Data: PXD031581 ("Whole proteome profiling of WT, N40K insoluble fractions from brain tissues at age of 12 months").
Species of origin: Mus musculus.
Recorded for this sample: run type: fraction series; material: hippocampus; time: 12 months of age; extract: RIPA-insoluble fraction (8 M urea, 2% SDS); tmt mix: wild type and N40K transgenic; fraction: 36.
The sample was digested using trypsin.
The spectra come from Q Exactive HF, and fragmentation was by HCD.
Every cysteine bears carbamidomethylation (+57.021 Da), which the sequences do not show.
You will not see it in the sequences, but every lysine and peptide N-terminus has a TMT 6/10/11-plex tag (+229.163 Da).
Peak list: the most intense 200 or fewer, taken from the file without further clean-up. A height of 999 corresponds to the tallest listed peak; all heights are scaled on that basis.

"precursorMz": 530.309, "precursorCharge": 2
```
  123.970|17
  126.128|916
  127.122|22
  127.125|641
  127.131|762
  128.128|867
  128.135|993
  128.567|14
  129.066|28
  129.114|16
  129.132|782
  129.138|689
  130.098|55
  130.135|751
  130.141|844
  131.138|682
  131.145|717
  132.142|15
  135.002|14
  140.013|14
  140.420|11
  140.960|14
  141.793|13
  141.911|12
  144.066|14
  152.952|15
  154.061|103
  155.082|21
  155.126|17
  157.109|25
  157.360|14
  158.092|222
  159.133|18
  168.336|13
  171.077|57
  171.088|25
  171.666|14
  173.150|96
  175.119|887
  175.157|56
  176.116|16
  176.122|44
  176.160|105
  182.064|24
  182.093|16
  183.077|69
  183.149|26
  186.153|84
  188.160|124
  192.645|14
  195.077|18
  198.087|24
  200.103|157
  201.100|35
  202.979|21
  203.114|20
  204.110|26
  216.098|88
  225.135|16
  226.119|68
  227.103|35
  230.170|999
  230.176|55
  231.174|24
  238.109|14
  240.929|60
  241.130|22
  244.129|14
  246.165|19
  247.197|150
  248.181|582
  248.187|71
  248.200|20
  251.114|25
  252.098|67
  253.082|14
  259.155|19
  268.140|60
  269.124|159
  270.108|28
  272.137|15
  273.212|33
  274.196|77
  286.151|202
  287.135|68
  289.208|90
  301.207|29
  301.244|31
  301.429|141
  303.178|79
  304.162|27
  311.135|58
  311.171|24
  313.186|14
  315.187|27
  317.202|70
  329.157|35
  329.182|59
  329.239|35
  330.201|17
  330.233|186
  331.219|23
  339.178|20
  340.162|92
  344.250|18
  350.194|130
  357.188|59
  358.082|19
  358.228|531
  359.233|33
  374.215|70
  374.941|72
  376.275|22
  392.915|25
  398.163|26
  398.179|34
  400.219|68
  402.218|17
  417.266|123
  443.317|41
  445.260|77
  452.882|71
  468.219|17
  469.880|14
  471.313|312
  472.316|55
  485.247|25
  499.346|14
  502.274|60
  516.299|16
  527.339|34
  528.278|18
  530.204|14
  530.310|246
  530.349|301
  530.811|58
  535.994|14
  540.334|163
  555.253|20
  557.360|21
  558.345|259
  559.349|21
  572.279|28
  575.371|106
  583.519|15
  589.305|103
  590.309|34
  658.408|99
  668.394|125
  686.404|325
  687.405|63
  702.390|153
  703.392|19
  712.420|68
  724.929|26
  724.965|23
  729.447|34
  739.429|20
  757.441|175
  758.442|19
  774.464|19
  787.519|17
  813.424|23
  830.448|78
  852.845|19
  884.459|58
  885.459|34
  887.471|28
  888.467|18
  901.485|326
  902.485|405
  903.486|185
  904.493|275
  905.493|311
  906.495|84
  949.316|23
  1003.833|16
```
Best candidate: QLSQAQR, very high
Calculated monoisotopic mass: 1058.6035 Da; Share of listed intensity explained: 68%; Cleavages seen: 6 of 6; Source protein: Tetratricopeptide repeat protein 19, mitochondrial (Ttc19, Q8CC21); Neutral mass: 1058.603 Da
Fragment assignments:
mz,ion
230.170,whole tag
128.135,tag reporter
126.128,tag reporter
175.119,y1
128.128,tag reporter
130.141,tag reporter
129.132,tag reporter
127.131,tag reporter
130.135,tag reporter
131.145,tag reporter
129.138,tag reporter
131.138,tag reporter
127.125,tag reporter
358.228,b1
686.404,b4
471.313,b2
558.345,b3
530.310,p^2+
158.092,y1-NH3
286.151,y2-NH3
330.233,a1
757.441,b5
540.334,b3-H2O
269.124,internal SQA-H2O
702.390,y6
668.394,b4-H2O
589.305,y5
658.408,a4
303.178,y2
374.215,y3
287.135,internal SQA
400.219,internal LSQA
687.405,b4 isotope
502.274,y4
357.188,y3-NH3
329.182,internal LSQ
530.811,p^2+ isotope
472.316,b2 isotope
176.122,y1 isotope
443.317,a2
590.309,y5 isotope
729.447,a5
359.233,b1 isotope
572.279,y5-NH3
157.109,y1-H2O
485.247,y4-NH3
311.171,internal LSQ-H2O
231.174,whole tag isotope
127.122,tag reporter
559.349,b3 isotope
739.429,b5-H2O
758.442,b5 isotope
703.392,y6 isotope
129.114,immonium R
132.142,tag reporter isotope